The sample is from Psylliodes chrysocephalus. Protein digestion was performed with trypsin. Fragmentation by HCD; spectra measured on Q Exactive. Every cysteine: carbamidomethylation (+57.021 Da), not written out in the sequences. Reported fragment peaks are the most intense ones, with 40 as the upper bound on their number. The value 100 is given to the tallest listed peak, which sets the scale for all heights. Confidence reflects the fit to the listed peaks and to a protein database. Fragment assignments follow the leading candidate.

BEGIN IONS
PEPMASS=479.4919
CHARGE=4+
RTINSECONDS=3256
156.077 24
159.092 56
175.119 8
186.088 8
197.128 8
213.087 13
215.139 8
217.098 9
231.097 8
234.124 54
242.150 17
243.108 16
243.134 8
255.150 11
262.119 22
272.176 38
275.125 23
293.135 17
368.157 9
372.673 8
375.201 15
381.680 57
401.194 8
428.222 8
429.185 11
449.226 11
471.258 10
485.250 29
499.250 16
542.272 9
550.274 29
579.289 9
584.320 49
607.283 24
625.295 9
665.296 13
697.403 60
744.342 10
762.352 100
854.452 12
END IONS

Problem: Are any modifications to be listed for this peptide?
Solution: Modifications to report: none.

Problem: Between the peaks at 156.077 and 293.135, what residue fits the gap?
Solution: Gap: 137.058 | Match: histidine (H) | Residue mass: 137.059

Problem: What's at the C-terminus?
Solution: The residue is histidine (H).

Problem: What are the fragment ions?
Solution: 156.077 is y1, 293.135 is y2, 449.226 is y4, 550.274 is y5, 665.296 is y6, 762.352 is y7, 381.680 is y7²⁺, 242.150 is b3, 499.250 is b6, 275.125 is y2-H2O, 744.342 is y7-H2O, 372.673 is y7-H2O²⁺, 471.258 is a6, 186.088 is GQ internal, 213.087 is PD internal, 215.139 is LE-CO internal, 243.108 is GGQ internal, 243.134 is LE internal, 429.185 is GGQW internal, 485.250 is GQWI internal, 607.283 is PDTGVH internal, 159.092 is imm W

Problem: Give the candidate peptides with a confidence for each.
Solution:
  GALEGALGGQWIPDTGVHH, firm

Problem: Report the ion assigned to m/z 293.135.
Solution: m/z 293.135: y2, the last 2 residues (HH), charge 1+.

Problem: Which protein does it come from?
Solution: Uncharacterized protein (PSYICH_LOCUS2887, A0A9P0G8D1), residues 155 to 173.